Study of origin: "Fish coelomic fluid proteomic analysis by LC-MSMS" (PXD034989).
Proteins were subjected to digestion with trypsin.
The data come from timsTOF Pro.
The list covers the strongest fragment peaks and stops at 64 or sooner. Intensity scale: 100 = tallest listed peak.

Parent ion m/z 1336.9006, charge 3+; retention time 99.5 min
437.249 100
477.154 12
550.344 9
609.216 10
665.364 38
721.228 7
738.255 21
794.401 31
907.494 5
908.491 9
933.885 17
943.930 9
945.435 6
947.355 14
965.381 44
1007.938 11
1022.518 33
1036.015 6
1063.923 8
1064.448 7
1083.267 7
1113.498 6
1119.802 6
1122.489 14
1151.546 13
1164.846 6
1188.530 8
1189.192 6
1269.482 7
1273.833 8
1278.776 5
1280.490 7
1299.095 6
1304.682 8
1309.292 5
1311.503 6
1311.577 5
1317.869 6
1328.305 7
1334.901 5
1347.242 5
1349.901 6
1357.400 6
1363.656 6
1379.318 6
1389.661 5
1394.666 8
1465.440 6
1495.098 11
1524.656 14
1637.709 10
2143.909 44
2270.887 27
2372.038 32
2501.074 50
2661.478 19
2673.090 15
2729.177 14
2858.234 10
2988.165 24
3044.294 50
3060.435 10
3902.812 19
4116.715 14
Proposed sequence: EDSYNENIGEEEVEEVEEFDEDDLEDLEDIYVR, probability 0.99
Mods: none
Chemical formula: C169H246N38O75
Precursor error: +4.9 ppm
Intensity explained: 60%
Measured neutral mass: 4007.680 Da
Stretches of unproven order: E1-N5, N7-I8, G9-E10, E12-V13, E15-V16, E18-F19, D20-L24, Y31-R33
Fragment annotation:
437.25,y3
477.15,b4-H2O
550.34,y4
609.22,b5
665.36,y5
721.23,b6-NH3
738.26,b6
794.40,y6
907.49,y7
965.38,b8
1007.94,y16^2
1022.52,y8
1113.50,y18-NH3^2
1151.55,y9
1280.49,b11
2143.91,y17
2270.89,b19
2372.04,y19
2501.07,y20
2729.18,y22
2858.23,y23
3044.29,y25